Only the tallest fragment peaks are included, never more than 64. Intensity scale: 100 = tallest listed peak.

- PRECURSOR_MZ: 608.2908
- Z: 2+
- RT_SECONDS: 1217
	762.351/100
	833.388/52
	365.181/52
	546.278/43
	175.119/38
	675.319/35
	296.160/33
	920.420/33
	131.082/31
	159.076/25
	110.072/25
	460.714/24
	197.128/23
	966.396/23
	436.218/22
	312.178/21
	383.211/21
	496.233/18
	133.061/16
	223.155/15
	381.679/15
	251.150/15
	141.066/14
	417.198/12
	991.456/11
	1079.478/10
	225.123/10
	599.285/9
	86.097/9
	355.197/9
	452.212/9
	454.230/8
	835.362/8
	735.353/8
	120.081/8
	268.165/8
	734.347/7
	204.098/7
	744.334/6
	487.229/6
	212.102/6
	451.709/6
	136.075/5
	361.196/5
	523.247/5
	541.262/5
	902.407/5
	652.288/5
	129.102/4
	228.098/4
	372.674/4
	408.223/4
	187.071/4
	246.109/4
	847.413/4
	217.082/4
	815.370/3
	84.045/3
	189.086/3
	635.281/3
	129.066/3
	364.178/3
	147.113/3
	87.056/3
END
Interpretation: [-17.0265]-QIASASEYAHR 0.99
Elemental formula: C52H78N16O18
Calculated mass: 1214.5680 Da
Error: -0.8 ppm
Explained intensity: 81%
Bond coverage: 9 of 10
Protein match: Perilipin-3 (PLIN3, O60664)
Species: Homo sapiens
Interpreted peaks:
  175.119 y1
  312.178 y2
  383.211 y3
  546.278 y4
  675.319 y5
  762.351 y6
  381.679 y6++
  833.388 y7
  417.198 y7++
  920.420 y8
  460.714 y8++
  991.456 y9
  496.233 y9++
  225.123 b2
  296.160 b3
  454.230 b5
  541.262 b6
  744.334 y6-H2O
  372.674 y6-H2O++
  902.407 y8-H2O
  451.709 y8-H2O++
  487.229 y9-H2O++
  365.181 b4-H2O
  436.218 b5-H2O
  523.247 b6-H2O
  652.288 b7-H2O
  84.045 a1
  197.128 a2
  268.165 a3
  599.285 p-H2O++
  131.082 int(AS-CO)
  141.066 int(AS-H2O)
  159.076 int(AS)
  189.086 int(SE-CO)
  217.082 int(SE)
  228.098 int(SAS-H2O)
  246.109 int(SAS)
  86.097 immonium L/I
  110.072 immonium H
  136.075 immonium Y

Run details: The sample originates from Homo sapiens. Fragmentation mode: HCD.